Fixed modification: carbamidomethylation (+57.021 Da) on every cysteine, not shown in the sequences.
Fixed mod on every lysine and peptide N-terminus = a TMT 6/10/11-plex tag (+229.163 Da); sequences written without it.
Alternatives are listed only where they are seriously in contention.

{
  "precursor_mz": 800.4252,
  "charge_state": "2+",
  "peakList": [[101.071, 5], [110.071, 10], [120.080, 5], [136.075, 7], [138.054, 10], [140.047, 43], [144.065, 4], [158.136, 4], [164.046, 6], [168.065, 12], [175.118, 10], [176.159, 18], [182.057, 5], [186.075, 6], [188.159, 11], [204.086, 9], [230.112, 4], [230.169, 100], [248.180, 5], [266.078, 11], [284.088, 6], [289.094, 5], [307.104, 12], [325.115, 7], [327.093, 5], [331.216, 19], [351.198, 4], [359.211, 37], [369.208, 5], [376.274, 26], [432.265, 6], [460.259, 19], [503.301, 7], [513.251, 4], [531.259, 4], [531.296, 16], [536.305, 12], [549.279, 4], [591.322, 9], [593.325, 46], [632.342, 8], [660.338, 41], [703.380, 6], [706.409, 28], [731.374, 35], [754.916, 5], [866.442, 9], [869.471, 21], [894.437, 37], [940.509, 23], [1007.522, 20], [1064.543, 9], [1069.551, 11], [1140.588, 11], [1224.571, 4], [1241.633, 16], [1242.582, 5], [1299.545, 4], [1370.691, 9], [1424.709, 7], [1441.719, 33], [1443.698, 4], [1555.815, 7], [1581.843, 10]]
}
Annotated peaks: 376.274 -> y1; 536.305 -> y2; 593.325 -> y3; 706.409 -> y4; 869.471 -> y5; 940.509 -> y6; 1069.551 -> y7; 1140.588 -> y8; 1241.633 -> y9; 359.211 -> b1; 460.259 -> b2; 531.296 -> b3; 660.338 -> b4; 731.374 -> b5; 894.437 -> b6; 1007.522 -> b7; 1064.543 -> b8; 1224.571 -> b9; 331.216 -> a1; 432.265 -> a2; 503.301 -> a3; 632.342 -> a4; 703.380 -> a5; 866.442 -> a6; 136.075 -> imm. Y; 230.169 -> whole tag
Ranked matches: {"ETAEAYLGCK": "near certain, 99%"}
Theoretical neutral mass: 1598.8380 Da
Mass error: -1.3 ppm
Bond coverage: 9 of 9
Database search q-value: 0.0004
Species: Nematostella vectensis
Neutral mass: 1598.836 Da
Residues whose order the peaks leave open: none

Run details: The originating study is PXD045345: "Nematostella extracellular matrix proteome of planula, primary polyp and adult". The biological material was derived from Nematostella vectensis. Digested with trypsin. The mass spectrometer was Q Exactive.